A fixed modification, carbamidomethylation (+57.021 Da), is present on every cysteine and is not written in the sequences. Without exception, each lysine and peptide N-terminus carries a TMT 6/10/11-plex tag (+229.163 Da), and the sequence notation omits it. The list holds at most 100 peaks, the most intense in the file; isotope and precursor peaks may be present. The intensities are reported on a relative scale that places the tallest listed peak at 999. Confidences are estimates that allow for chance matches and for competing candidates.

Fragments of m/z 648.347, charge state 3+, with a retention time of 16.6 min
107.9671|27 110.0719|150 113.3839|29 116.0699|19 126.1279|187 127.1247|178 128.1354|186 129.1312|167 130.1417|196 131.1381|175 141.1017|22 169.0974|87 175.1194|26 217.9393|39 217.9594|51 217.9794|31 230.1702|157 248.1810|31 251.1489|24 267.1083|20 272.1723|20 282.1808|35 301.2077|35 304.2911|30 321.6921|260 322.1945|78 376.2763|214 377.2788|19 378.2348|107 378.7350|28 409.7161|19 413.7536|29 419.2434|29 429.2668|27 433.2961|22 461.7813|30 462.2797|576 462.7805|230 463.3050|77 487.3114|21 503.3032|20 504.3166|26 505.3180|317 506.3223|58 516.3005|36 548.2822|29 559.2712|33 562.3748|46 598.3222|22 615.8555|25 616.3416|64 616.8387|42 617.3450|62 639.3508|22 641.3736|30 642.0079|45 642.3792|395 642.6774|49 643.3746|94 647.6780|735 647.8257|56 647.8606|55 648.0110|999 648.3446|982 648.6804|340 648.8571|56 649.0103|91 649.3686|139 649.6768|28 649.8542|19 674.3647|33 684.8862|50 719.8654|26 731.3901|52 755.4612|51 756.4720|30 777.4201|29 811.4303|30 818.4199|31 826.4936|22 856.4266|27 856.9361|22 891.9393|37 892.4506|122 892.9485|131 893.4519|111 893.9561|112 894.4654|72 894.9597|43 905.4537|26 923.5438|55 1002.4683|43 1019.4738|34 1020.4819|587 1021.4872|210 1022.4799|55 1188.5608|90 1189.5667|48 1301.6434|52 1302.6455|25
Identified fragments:
m/z 376.2763: y1 +K
m/z 505.3180: y2 +E
m/z 642.3792: y3 +H
m/z 321.6921: y3++
m/z 755.4612: y4 +L
m/z 378.2348: y4++
m/z 826.4936: y5 +A
m/z 413.7536: y5++
m/z 923.5438: y6 +P
m/z 462.2797: y6++
m/z 548.2822: y14+++
m/z 301.2077: b1 +A
m/z 429.2668: b2 +Q
m/z 516.3005: b3 +S
m/z 674.3647: b5 +TG
m/z 731.3901: b6 +G
m/z 818.4199: b7 +S
m/z 905.4537: b8 +S
m/z 1020.4819: b9 +D
m/z 1188.5608: b11 +PA
m/z 1301.6434: b12 +L
m/z 719.8654: b13++ +H
m/z 487.3114: y2-H2O
m/z 1002.4683: b9-H2O
m/z 642.6774: prec-NH3+++
m/z 648.3446: prec+++
m/z 141.1017: int. PA-CO
m/z 169.0974: int. PA
m/z 251.1489: int. LH
m/z 267.1083: int. HE
m/z 282.1808: int. PAL
m/z 419.2434: int. PALH
m/z 110.0719: immonium H
m/z 230.1702: tag ion
m/z 126.1279: tag reporter
m/z 127.1247: tag reporter
m/z 128.1354: tag reporter
m/z 129.1312: tag reporter
m/z 130.1417: tag reporter
m/z 131.1381: tag reporter
m/z 322.1945: y3++ 13C
m/z 377.2788: y1 13C
m/z 378.7350: y4++ 13C
m/z 462.7805: y6++ 13C
m/z 506.3223: y2 13C
m/z 648.6804: prec+++ 13C
m/z 649.0103: prec+++ 13C2
m/z 1021.4872: b9 13C
m/z 1189.5667: b11 13C
m/z 1302.6455: b12 13C
Top candidate: AQSTGGSSDPALHEK 0.99
Molecular formula: C76[13C]8H137N21[15N]2O29 | Backbone bonds with an ion: 13 of 14 | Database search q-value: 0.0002 | Protein: Golgin A3 (Golga3, D3ZLD5) | Precursor neutral mass: 1942.019 Da | Stretches of unproven order: T4-G5

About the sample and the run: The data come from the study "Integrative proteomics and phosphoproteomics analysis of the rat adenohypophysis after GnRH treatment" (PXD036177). Sample origin: Rattus norvegicus. Sample details: material: adenohypophysis; multiplexed conditions: negative control and GnRH (gonadorelin) treated. Proteins were cut into peptides with trypsin. Instrument and fragmentation method: Q Exactive HF, HCD.